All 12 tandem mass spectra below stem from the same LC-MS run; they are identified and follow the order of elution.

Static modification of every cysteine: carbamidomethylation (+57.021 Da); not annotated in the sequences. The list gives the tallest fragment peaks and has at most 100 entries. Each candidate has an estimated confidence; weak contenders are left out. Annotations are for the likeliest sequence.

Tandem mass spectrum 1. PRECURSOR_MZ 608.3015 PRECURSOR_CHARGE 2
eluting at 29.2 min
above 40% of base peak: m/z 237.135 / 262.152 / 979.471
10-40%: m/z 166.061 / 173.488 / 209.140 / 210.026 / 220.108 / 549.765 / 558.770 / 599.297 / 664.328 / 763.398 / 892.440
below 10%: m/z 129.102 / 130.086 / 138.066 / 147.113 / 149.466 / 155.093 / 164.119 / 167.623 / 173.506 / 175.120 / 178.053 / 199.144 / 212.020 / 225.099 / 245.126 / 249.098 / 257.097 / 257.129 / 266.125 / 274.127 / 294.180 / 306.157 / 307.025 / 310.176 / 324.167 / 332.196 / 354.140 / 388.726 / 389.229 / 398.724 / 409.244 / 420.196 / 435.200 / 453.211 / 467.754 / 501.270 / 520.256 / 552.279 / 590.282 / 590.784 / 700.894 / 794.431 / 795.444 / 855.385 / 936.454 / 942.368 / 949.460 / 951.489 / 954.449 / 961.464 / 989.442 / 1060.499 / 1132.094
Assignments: 175.120 (y1), 262.152 (y2), 664.328 (y6), 763.398 (y7), 892.440 (y8), 979.471 (y9), 558.770 (y10^2), 237.135 (b2), 324.167 (b3), 453.211 (b4), 552.279 (b5), 954.449 (b9), 245.126 (y2-17), 961.464 (y9-18), 549.765 (y10-18^2), 306.157 (b3-18), 435.200 (b4-18), 209.140 (a2), 599.297 (parent-18^2), 225.099 (int(HS)), 354.140 (int(HSE))
Best candidate: VHSEVSSLDSR (very strong)
Elemental formula: C49H82N16O20
Precursor mass error: -0.6 ppm
Protein: Acyl-coenzyme A thioesterase 9, mitochondrial (Acot9, Q9R0X4)
Protein positions: 373-383

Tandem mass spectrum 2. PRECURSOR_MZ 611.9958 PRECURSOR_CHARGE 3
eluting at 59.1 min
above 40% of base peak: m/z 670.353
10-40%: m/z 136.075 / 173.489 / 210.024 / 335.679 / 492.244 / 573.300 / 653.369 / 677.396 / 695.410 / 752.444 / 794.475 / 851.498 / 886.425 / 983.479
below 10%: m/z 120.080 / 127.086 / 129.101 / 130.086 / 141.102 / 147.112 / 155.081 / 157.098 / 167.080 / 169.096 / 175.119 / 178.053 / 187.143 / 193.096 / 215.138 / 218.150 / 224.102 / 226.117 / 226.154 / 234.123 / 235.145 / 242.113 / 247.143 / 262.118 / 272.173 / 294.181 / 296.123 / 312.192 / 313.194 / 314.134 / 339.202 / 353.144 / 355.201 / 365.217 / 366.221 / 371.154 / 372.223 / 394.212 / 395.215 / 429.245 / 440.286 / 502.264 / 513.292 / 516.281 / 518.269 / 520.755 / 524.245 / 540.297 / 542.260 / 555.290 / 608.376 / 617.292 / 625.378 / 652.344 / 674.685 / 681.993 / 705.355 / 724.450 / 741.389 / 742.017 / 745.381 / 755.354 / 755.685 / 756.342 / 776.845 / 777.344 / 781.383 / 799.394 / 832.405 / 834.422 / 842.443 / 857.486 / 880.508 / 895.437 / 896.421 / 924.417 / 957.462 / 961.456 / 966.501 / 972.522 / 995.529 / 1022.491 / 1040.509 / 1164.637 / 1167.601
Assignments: 147.112 (y1), 372.223 (y3), 429.245 (y4), 516.281 (y5), 573.300 (y6), 670.353 (y7), 335.679 (y7^2), 799.394 (y8), 886.425 (y9), 983.479 (y10), 492.244 (y10^2), 1040.509 (y11), 520.755 (y11^2), 226.154 (b2), 440.286 (b4), 608.376 (b6), 695.410 (b7), 794.475 (b8), 851.498 (b9), 1164.637 (b12), 129.101 (y1-18), 130.086 (y1-17), 355.201 (y3-17), 555.290 (y6-18), 652.344 (y7-18), 781.383 (y8-18), 1022.491 (y11-18), 745.381 (y16-18^2), 677.396 (b7-18), 339.202 (b7-18^2), 127.086 (int(GP-28)), 141.102 (int(PA-28)), 155.081 (int(GP)), 157.098 (int(VG)), 169.096 (int(PA)), 187.143 (int(TL-28)), 215.138 (int(TL)), 224.102 (int(GPS-18)), 226.117 (int(PQ)), 242.113 (int(GPS)), 294.181 (int(PTL-18)), 296.123 (int(PSE-18)), 312.192 (int(PTL)), 314.134 (int(PSE)), 371.154 (int(GPSE)), 524.245 (int(PGSGPQ))
Best candidate: KPTLPASVGPSEPGSGPQK (very strong)
Elemental formula: C80H132N22O27
Precursor mass error: +1.3 ppm
Protein: HCLS1-binding protein 3 (Hs1bp3, Q3TC93)
Protein positions: 347-365
Likely co-fragmented peptide: QRPASLVQDTAPAETPR (3+, m/z 612.99): 175.119 (y1), 272.173 (y2), 502.264 (y4), 653.369 (b6), 741.389 (y7), 752.444 (b7), 957.462 (y9), 995.529 (b9)

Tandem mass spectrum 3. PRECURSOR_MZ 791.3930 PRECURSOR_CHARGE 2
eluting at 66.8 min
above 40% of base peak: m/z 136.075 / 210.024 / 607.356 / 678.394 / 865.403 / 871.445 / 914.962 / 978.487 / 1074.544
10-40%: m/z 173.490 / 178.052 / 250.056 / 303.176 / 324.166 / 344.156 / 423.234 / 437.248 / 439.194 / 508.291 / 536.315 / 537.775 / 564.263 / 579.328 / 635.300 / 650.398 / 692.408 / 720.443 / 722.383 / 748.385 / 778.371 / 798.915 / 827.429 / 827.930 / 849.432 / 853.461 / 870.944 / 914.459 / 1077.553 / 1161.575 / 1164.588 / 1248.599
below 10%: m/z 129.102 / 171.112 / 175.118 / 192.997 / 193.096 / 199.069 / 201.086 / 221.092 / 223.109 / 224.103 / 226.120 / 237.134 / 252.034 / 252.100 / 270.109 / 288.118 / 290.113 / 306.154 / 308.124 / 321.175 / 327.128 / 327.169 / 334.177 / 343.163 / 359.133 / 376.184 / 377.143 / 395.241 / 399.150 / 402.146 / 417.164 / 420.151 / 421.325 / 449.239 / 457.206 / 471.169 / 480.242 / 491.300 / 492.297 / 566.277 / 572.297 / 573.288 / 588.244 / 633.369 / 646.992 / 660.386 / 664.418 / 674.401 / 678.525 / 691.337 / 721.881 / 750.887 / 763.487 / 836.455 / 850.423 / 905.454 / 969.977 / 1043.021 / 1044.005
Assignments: 321.175 (y3), 449.239 (y4), 564.263 (y5), 635.300 (y6), 748.385 (y7), 849.432 (y8), 1074.544 (y10), 537.775 (y10^2), 1161.575 (y11), 1248.599 (y12), 171.112 (b2), 334.177 (b3), 129.102 (y1-18), 480.242 (y9-18^2), 136.075 (immonium Y)
Best candidate: IGYSSPQTLADQSSK (very strong)
Elemental formula: C67H108N18O26
Precursor mass error: +2.0 ppm
Protein: Fatty acid CoA ligase Acsl3 (Acsl3, Q9CZW4)
Protein positions: 349-363
Likely co-fragmented peptide: SGSGMSVISSSSVDQR (2+, m/z 792.37): 175.118 (y1), 303.176 (y2), 691.337 (y6), 778.371 (y7), 865.403 (y8), 978.487 (y9), 1077.553 (y10), 1164.588 (y11)

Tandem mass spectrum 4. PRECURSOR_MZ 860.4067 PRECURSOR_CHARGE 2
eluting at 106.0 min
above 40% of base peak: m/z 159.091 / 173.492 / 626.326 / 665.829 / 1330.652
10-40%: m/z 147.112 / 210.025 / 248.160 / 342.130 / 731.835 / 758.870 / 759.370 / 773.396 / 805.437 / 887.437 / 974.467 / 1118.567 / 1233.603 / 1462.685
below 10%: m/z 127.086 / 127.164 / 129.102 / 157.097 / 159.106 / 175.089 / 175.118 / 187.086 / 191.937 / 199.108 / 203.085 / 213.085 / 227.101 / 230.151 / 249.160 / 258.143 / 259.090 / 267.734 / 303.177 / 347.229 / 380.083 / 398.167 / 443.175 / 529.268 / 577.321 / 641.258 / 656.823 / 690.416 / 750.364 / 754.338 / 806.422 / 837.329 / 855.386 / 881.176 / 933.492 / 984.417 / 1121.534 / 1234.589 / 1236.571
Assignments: 175.118 (y1), 303.177 (y2), 529.268 (y4), 626.326 (y5), 773.396 (y6), 887.437 (y7), 974.467 (y8), 1121.534 (y9), 1236.571 (y10), 1462.685 (y12), 731.835 (y12^2), 157.097 (b2), 258.143 (b3), 129.102 (a2), 230.151 (a3), 342.130 (int(PED)), 443.175 (int(TPED))
Best candidate: GVTPEDFSNFPPEQR (very strong)
Elemental formula: C76H110N20O26
Precursor mass error: +5.1 ppm
Protein: Formin-binding protein 1 (Fnbp1, Q80TY0)
Protein positions: 395-409
Likely co-fragmented peptide: AMWPDGQQDITEVTK (2+, m/z 859.91): 147.112 (y1), 203.085 (b2), 248.160 (y2), 347.229 (y3), 577.321 (y5), 933.492 (y8), 1118.567 (y10), 1233.603 (y11), 1330.652 (y12)

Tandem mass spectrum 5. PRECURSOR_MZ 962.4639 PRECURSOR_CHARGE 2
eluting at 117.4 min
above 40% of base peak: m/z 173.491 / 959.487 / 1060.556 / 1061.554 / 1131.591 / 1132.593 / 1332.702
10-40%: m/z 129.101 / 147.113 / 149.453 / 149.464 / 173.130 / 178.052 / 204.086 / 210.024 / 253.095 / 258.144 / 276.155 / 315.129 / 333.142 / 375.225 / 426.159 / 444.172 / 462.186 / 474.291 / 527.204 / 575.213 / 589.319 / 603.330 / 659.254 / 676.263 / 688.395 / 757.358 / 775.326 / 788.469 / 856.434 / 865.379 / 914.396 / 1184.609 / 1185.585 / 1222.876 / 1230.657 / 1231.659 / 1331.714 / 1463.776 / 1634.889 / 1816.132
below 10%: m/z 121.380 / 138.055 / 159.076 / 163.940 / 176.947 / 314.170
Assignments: 147.113 (y1), 276.155 (y2), 375.225 (y3), 474.291 (y4), 589.319 (y5), 688.395 (y6), 1060.556 (y10), 1131.591 (y11), 1230.657 (y12), 1331.714 (y13), 333.142 (b4), 462.186 (b5), 129.101 (y1-18), 258.144 (y2-18), 315.129 (b4-18), 444.172 (b5-18), 575.213 (b6-18), 676.263 (b7-18), 775.326 (b8-18), 159.076 (int(GT)), 314.170 (int(DVV)), 1061.554 (y10+i)
Best candidate: SSGTEMTVATGDVVDVVEK (very strong)
Elemental formula: C79H134N20O33S
Precursor mass error: -0.5 ppm
Protein: Neutrophil cytosol factor 1 (Ncf1, Q09014)
Protein positions: 170-188

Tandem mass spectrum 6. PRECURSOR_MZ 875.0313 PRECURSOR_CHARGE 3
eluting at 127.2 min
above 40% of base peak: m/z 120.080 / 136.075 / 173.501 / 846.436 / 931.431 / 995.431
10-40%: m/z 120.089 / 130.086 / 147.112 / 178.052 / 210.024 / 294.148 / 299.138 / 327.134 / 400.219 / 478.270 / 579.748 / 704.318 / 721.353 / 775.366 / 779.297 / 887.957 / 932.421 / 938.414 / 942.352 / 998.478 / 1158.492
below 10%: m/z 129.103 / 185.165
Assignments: 147.112 (y1), 294.148 (y2), 478.270 (y4), 721.353 (y6), 938.414 (y8), 995.431 (y9), 1158.492 (y10), 579.748 (y10^2), 327.134 (b2), 779.297 (b6), 942.352 (b7), 129.103 (y1-18), 130.086 (y1-17), 704.318 (y6-17), 931.431 (y9-64), 299.138 (a2), 120.080 (immonium F), 136.075 (immonium Y)
Best candidate: YYSSDYYYVGGFYGGCNEALM[+15.9949]K (strong)
Elemental formula: C120H159N25O38S2
Precursor mass error: +0.1 ppm
Protein: Dipeptidyl peptidase 1 (Ctsc, P97821)
Protein positions: 339-360

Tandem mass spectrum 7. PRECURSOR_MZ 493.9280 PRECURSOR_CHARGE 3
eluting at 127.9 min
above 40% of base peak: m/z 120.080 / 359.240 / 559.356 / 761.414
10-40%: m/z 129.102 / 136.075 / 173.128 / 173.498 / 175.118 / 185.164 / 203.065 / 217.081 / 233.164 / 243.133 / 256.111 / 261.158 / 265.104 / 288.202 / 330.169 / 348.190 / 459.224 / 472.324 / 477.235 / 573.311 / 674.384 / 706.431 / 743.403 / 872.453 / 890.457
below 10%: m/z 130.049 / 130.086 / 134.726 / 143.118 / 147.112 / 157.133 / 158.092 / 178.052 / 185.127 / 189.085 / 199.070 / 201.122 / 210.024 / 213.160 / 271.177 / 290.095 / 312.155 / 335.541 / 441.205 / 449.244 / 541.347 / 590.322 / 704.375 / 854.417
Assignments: 175.118 (y1), 288.202 (y2), 359.240 (y3), 472.324 (y4), 559.356 (y5), 674.384 (y6), 761.414 (y7), 890.457 (y8), 261.158 (b2), 348.190 (b3), 477.235 (b4), 590.322 (b5), 158.092 (y1-17), 271.177 (y2-17), 541.347 (y5-18), 743.403 (y7-18), 872.453 (y8-18), 459.224 (b4-18), 233.164 (a2), 157.133 (int(LA-28)), 173.128 (int(LS-28)), 185.127 (int(LA)), 189.085 (int(SE-28)), 199.070 (int(SE-18)), 201.122 (int(LS)), 203.065 (int(SD)), 217.081 (int(SE)), 243.133 (int(EI)), 290.095 (int(SDS)), 120.080 (immonium F)
Best candidate: FLSEIESDSLALR (very strong)
Elemental formula: C65H106N16O23
Precursor mass error: +0.3 ppm
Protein: Hexokinase-3 (Hk3, Q3TRM8)
Protein positions: 791-803

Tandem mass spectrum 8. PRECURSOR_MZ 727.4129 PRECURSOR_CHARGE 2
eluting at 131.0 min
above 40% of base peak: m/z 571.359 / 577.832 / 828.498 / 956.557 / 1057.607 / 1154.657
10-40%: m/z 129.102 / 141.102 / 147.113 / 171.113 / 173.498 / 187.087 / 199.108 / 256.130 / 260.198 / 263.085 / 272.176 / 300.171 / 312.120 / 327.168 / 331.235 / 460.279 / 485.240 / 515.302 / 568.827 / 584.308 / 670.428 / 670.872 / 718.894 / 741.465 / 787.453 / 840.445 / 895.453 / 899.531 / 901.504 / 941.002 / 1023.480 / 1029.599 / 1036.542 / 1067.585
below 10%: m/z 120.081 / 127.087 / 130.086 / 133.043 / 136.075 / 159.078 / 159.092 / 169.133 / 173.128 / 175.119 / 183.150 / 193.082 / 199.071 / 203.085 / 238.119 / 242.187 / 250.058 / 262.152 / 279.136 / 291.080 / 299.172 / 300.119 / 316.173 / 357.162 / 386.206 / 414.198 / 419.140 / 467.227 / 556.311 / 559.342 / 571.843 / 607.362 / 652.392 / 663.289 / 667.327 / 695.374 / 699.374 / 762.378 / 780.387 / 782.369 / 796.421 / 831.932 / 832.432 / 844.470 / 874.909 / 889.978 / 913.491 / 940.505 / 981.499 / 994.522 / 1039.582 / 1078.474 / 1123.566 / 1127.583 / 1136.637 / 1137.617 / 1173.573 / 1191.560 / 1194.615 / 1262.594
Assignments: 175.119 (y1), 262.152 (y2), 571.359 (y5), 670.428 (y6), 741.465 (y7), 828.498 (y8), 899.531 (y9), 956.557 (y10), 1057.607 (y11), 1154.657 (y12), 577.832 (y12^2), 670.872 (y13^2), 300.171 (b2), 1136.637 (y12-18), 568.827 (y12-18^2), 272.176 (a2), 159.078 (int(TG)), 171.113 (int(AV)), 199.108 (int(PT)), 238.119 (int(PTG-18)), 256.130 (int(PTG)), 327.168 (int(PTGA)), 414.198 (int(PTGAS)), 485.240 (int(PTGASA)), 159.092 (immonium W)
Best candidate: LWPTGASAVPLVSR (very strong)
Elemental formula: C67H108N18O18
Precursor mass error: +1.6 ppm
Protein: Receptor-interacting serine/threonine-protein kinase 3 (Ripk3, Q9QZL0)
Protein positions: 6-19

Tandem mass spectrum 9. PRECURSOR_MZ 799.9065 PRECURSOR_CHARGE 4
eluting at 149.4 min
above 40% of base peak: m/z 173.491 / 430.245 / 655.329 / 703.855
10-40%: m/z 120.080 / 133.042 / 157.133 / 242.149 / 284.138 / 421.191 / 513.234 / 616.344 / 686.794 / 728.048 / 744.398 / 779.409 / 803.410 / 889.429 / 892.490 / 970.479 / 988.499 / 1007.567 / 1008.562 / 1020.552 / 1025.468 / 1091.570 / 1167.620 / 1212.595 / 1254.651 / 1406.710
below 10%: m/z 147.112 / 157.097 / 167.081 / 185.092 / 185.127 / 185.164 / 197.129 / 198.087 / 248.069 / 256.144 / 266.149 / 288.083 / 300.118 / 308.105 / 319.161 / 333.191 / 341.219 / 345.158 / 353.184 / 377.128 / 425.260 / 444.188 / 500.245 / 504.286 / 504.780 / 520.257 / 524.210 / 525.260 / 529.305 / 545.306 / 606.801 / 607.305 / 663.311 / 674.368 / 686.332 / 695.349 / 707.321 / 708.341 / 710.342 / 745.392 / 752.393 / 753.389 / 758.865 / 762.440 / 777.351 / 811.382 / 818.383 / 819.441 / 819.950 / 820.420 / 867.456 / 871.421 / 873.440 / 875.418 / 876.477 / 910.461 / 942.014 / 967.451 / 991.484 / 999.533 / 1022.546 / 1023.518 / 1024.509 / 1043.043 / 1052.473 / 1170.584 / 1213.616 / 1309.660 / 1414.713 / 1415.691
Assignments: 545.306 (y5), 744.398 (y7), 873.440 (y8), 1212.595 (y11), 606.801 (y11^2), 1309.660 (y12), 655.329 (y12^2), 1406.710 (y13), 703.855 (y13^2), 753.389 (y14^2), 818.383 (b9), 889.429 (b10), 988.499 (b11), 695.349 (y13-17^2), 871.421 (b10-18), 970.479 (b11-18), 185.164 (a2), 242.149 (int(AAV)), 421.191 (int(CFL)), 520.257 (int(VCFL)), 663.311 (int(PPPNQE)), 120.080 (immonium F), 133.042 (immonium C(cam)), 607.305 (y11^2+i)
Best candidate: VLSGSSSEAAVPSVCFLVPPPNQEAQEAVAR (strong)
Elemental formula: C138H222N38O47S
Precursor mass error: +3.1 ppm
Protein: Plectin (Plec, Q9QXS1)
Protein positions: 986-1016

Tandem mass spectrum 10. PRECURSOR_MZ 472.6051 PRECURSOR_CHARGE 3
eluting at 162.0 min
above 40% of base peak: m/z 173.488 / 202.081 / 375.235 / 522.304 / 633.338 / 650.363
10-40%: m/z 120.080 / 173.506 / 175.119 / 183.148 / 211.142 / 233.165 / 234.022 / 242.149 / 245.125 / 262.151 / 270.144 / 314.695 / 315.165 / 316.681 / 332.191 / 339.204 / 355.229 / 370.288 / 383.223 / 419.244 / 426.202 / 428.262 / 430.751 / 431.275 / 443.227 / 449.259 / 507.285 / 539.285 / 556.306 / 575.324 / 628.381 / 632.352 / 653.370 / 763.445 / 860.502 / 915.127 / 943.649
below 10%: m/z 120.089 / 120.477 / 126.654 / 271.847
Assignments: 175.119 (y1), 262.151 (y2), 375.235 (y3), 522.304 (y4), 650.363 (y5), 763.445 (y6), 860.502 (y7), 430.751 (y7^2), 202.081 (b2), 315.165 (b3), 443.227 (b4), 556.306 (b5), 653.370 (b6), 245.125 (y2-17), 632.352 (y5-18), 633.338 (y5-17), 316.681 (y5-18^2), 426.202 (b4-17), 539.285 (b5-17), 183.148 (int(LP-28)), 211.142 (int(LP)), 242.149 (int(LQ)), 339.204 (int(QLP)), 120.080 (immonium F)
Best candidate: SNLQLPLQFLSR (very strong)
Elemental formula: C64H106N18O18
Precursor mass error: +0.2 ppm
Protein: NPC intracellular cholesterol transporter 1 (Npc1, O35604)
Protein positions: 85-96

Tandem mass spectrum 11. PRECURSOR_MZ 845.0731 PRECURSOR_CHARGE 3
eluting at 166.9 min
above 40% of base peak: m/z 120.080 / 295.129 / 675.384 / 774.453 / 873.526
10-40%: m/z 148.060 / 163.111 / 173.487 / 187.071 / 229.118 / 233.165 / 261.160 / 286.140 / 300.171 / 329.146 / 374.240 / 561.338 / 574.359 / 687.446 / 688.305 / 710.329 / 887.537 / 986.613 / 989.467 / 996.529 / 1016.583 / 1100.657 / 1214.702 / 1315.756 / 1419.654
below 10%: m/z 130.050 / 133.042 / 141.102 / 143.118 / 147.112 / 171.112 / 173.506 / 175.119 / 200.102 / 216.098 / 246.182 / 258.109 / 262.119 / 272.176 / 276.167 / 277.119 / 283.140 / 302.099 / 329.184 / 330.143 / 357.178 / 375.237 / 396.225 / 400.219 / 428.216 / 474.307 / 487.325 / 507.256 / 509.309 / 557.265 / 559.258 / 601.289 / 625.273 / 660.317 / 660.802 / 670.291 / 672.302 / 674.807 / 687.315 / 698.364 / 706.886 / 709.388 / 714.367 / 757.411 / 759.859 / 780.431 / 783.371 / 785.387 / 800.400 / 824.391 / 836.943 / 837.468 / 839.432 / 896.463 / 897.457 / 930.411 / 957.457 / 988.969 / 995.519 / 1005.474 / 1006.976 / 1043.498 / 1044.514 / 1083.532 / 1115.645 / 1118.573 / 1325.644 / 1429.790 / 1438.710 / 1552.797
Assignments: 148.060 (y1), 295.129 (y2), 839.432 (y14^2), 200.102 (b3), 329.146 (b4), 428.216 (b5), 559.258 (b6), 688.305 (b7), 1083.532 (b11), 1006.976 (b19^2), 130.050 (y1-18), 277.119 (y2-18), 625.273 (y10-17^2), 660.317 (y11-18^2), 660.802 (y11-17^2), 1044.514 (y18-18^2), 670.291 (b7-18), 400.219 (a5), 258.109 (int(AGE)), 283.140 (int(PAN)), 286.140 (int(GEV)), 357.178 (int(AGEV)), 396.225 (int(PANL)), 509.309 (int(PANLL)), 120.080 (immonium F)
Best candidate: AAGEVMEPANLLAEEKDEDLLFE (strong)
Elemental formula: C110H173N25O41S
Precursor mass error: +1.3 ppm
Protein: V-type proton ATPase subunit D (Atp6v1d, P57746)
Protein positions: 225-247
Likely co-fragmented peptide: AVCGFHLGYLDGEVELVNSVVTR (3+, m/z 845.43): 171.112 (b2), 175.119 (y1), 276.167 (y2), 375.237 (y3), 474.307 (y4), 561.338 (y5), 675.384 (y6), 774.453 (y7), 887.537 (y8), 1016.583 (y9), 1115.645 (y10)

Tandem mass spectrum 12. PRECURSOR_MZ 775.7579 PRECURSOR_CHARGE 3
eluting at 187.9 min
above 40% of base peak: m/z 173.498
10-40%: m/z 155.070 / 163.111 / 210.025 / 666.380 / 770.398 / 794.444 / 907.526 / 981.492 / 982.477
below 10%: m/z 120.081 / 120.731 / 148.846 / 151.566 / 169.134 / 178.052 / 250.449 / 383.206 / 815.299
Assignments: 666.380 (y6), 794.444 (y7), 907.526 (y8), 770.398 (b7), 981.492 (b9)
Best candidate: VWGIGQEPNPVQLLQAYIATK (strong)
Elemental formula: C108H169N27O30
Precursor mass error: -0.4 ppm
Protein: Tripartite motif-containing protein 14 (Trim14, Q8BVW3)
Protein positions: 163-183

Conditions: The sample was sourced from Mus musculus. Proteins were proteolysed with trypsin. Spectra were acquired by HCD fragmentation; the instrument was Orbitrap Fusion Lumos.